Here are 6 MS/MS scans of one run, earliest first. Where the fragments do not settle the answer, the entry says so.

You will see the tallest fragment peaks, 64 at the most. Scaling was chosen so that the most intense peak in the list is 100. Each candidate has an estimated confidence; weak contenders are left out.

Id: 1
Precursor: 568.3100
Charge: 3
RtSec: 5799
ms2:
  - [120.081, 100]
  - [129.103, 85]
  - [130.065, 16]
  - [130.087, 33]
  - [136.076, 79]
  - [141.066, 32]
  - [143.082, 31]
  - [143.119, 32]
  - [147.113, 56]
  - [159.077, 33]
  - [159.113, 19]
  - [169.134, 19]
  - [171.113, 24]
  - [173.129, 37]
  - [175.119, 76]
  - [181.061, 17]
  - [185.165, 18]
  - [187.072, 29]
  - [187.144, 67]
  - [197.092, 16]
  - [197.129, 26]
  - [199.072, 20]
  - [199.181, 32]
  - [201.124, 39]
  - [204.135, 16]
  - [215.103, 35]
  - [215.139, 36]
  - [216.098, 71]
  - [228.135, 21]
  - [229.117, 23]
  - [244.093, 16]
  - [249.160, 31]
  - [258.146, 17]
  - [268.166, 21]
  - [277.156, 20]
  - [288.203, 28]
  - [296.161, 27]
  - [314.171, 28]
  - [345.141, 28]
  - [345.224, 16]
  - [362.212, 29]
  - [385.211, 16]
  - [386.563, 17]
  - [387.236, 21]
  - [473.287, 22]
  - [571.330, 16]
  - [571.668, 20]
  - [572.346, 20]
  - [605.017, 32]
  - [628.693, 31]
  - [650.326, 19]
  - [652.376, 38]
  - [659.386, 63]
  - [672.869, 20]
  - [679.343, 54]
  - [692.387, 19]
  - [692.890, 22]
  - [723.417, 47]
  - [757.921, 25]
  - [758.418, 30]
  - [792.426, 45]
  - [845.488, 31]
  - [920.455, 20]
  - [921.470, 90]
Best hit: ITLEANSQSVSVQGIR at M+1 [85%]; alternatively ITLEAN[Deamidated]SQSVSVQGIR [10%]
Formula: C71H124N22O26
Intensity explained: 23%
Residues the ladder does not order: I1-T2, L3-Q8, S9-V10
Assigned peaks (top candidate):
  175.12 y1
  187.14 a2
  659.39 y6
  679.34 y13-NH3^2+
  215.14 b2
  845.49 y8
  314.17 int. LEA
  288.20 y2
  296.16 int. LEA-H2O
  197.13 b2-H2O
  473.29 y4
  572.35 y5
  345.22 y3

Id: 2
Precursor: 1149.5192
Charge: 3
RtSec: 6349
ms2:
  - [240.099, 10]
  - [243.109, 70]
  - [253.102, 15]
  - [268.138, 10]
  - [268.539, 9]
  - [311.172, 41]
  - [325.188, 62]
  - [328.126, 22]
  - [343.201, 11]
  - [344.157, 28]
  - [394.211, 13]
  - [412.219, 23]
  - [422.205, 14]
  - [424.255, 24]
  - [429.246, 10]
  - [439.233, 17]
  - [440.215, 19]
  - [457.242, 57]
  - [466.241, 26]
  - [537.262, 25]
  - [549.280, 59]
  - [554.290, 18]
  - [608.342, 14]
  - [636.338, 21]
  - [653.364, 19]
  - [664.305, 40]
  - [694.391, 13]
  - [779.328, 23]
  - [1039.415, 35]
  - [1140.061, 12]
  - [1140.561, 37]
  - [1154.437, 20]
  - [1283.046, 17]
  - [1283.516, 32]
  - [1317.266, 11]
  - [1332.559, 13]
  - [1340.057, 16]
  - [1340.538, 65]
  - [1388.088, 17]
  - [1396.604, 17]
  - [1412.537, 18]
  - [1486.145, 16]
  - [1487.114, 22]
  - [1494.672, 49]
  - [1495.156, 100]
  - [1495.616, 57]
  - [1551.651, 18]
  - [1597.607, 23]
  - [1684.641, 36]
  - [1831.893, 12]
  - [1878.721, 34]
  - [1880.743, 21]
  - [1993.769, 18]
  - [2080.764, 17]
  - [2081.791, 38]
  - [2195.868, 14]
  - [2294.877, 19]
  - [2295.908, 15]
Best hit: ITQNPVINGNVTLSDGHSNAEEDMEDDTSWR at M+2 [70%]; alternatively ITQNPVIN[Deamidated]GNVTLSDGHSNAEEDMEDDTSWR at M+1 [20%]; alternatively ITQNPVINGN[Deamidated]VTLSDGHSNAEEDMEDDTSWR at M+1 [10%]
Assigned peaks (top candidate):
  243.11 int. QN
  325.19 b3-H2O
  549.28 y4
  457.24 b4
  1494.67 y27^2+
  311.17 int. NPV
  664.31 y5
  1684.64 y14
  1039.42 y8
  1878.72 y16
  344.16 int. TQN
  537.26 b5-NH3
  424.26 int. NPVI
  1597.61 y13
  779.33 y6
  636.34 b6-NH3
  1154.44 y9
  653.36 b6
  440.22 b4-NH3
  2294.88 y20
  554.29 b5
  1412.54 y11
  1993.77 y17
  1551.65 y28^2+
  2080.76 y18
  439.23 b4-H2O
  1388.09 y25-NH3^2+
  1396.60 y25^2+
  1283.05 y23^2+
  1486.15 y27-NH3^2+
  1340.06 y24^2+
  343.20 b3
  429.25 a4

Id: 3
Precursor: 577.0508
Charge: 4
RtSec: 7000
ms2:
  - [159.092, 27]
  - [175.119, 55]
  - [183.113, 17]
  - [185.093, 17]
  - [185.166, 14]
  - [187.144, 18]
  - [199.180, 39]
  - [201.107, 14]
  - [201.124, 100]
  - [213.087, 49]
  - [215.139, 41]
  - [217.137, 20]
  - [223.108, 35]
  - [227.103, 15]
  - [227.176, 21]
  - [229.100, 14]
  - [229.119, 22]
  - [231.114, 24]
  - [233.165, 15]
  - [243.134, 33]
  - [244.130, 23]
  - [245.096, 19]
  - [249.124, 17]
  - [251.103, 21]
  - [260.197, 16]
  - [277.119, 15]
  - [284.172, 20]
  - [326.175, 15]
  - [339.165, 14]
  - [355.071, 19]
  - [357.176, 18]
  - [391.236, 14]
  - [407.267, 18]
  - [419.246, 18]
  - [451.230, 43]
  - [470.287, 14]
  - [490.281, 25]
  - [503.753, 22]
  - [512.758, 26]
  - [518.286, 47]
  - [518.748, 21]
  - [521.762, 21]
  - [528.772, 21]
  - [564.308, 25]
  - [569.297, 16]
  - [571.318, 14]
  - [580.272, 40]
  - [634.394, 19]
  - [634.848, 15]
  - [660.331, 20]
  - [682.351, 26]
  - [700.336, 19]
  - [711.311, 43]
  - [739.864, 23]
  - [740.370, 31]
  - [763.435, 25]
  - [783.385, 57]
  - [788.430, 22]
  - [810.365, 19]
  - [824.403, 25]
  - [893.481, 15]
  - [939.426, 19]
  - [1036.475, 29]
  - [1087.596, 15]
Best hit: KVDLSHSSSTLLPDLMEFER at M+1 [90%]
Formula: C100H162N26O34S
Intensity explained: 26%
Residues the ladder does not order: K1-S9, F18-E19
Assigned peaks:
  175.12 y1
  451.23 y3
  711.31 y5
  580.27 y4
  1036.48 y8
  682.35 y11^2+
  512.76 b10-H2O^2+
  824.40 y6
  788.43 b15-H2O^2+
  521.76 b10^2+
  518.75 y8^2+
  939.43 y7
  569.30 b11-H2O^2+
  326.18 b3-NH3
  634.85 b12^2+

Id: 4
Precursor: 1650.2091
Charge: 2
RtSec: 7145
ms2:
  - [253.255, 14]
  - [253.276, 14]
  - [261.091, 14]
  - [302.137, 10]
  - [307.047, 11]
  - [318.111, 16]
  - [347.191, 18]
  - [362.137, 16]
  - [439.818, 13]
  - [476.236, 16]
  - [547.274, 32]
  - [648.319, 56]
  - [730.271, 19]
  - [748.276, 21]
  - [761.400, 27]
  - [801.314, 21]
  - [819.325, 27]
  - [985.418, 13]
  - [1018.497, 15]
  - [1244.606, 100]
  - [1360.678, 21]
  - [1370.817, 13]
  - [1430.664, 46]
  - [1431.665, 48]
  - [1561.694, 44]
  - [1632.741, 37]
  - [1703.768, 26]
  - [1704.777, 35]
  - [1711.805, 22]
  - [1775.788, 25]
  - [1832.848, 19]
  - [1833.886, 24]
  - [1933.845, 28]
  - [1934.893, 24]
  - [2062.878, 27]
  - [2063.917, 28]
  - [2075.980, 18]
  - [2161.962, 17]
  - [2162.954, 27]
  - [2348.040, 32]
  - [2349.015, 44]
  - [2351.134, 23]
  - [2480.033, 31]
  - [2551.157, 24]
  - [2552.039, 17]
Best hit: GEMETEAAMGEVETEAAMGEPEQEITAEEAK at M+2 [99%]
Formula: C133H213N33O58S3
Intensity explained: 67%
Residues the ladder does not order: G1-M3, E4-A7, G10-E11, G19-E20, P21-E22, Q23-E24, E29-K31
Assigned peaks:
  1244.61 y11
  648.32 y6
  1431.67 y13 M+1
  1430.66 y13
  1561.69 y14
  1632.74 y15
  1704.78 y16 M+1
  547.27 y5
  2348.04 y22
  1933.85 y18
  2162.95 y20 M+1
  819.33 b8
  2062.88 y19
  761.40 y7
  1703.77 y16
  748.28 b7
  801.31 b8-H2O
  1832.85 y17
  730.27 b7-H2O
  347.19 y3
  2161.96 y20
  362.14 int. MET
  318.11 b3
  476.24 y4
  1018.50 y9
  261.09 int. EM

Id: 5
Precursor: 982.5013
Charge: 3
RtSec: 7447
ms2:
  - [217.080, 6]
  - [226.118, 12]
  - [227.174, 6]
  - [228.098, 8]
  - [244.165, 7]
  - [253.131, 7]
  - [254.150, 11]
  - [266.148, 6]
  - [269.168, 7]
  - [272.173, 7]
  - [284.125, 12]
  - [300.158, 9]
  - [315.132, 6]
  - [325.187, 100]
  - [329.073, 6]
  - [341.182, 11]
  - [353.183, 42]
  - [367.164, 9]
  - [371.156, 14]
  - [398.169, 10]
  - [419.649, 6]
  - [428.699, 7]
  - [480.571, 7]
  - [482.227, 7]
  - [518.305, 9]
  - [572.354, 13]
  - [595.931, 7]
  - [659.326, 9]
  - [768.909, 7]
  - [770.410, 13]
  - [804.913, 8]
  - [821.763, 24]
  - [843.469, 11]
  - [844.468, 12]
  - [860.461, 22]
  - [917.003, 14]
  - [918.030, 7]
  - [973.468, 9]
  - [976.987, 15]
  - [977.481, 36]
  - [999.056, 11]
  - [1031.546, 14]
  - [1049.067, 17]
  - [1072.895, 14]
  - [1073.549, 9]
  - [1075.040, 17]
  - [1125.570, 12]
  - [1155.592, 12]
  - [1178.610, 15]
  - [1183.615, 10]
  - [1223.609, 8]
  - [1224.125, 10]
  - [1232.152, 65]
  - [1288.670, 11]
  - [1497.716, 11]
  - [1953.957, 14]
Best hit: ISASSTFTPVPSTGLGMMFSTPIDNTKR at M+2 [90%]
Formula: C128H207N33O42S2
Intensity explained: 23%
Residues the ladder does not order: I1-F7, P9-V10, P11-L15, G16-M18, S20-T21, P22-D24, N25-R28
Assigned peaks:
  977.48 y18^2+ M+1
  1075.04 y20^2+
  1178.61 y10
  976.99 y18^2+
  1031.55 y9
  844.47 y7 M+1
  1125.57 y21^2+
  1497.72 y13
  254.15 b3-H2O
  843.47 y7
  341.18 b4-H2O
  518.31 y4
  244.17 a3

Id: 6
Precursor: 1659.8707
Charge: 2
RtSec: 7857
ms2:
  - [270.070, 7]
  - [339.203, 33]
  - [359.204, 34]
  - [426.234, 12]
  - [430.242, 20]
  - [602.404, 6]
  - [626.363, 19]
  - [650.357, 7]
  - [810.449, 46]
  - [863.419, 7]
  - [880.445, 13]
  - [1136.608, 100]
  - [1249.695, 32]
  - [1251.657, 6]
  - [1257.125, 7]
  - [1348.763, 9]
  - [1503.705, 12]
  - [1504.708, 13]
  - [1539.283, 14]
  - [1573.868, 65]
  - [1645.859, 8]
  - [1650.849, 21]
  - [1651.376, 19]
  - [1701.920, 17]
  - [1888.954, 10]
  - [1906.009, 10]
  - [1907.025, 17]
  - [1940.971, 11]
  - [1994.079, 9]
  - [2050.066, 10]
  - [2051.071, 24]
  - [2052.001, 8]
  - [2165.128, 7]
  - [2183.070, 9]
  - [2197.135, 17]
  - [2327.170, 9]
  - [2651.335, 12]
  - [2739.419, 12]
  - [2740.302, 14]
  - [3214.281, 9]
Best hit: QIPLQ[Deamidated]SPDLEFGSGFQPQVLPTQPSPVAPSR [80%]; alternatively QIPLQSPDLEFGSGFQPQVLPTQPSPVAPSR at M+1 [10%]
Assigned peaks (top candidate):
  1136.61 y11
  1573.87 y15
  810.45 y8
  359.20 y3
  339.20 b3
  1249.70 y12
  2051.07 y20 M+1
  1650.85 parent-H2O^2+
  430.24 y4
  626.36 y6
  1701.92 y16
  2197.14 y21
  1907.03 y18 M+1
  1539.28 y29^2+
  880.45 b8
  2651.34 y25
  2050.07 y20
  1906.01 y18
  2183.07 b20
  1348.76 y13
  2052.00 b19-H2O
  2165.13 b20-H2O
  650.36 b6-H2O
  863.42 b8-NH3

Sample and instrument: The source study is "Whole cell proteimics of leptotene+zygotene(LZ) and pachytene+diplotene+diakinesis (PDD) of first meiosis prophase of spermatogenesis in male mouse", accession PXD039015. Source species: Mus musculus. The digest was prepared with trypsin. Acquisition: HCD on Q Exactive Plus.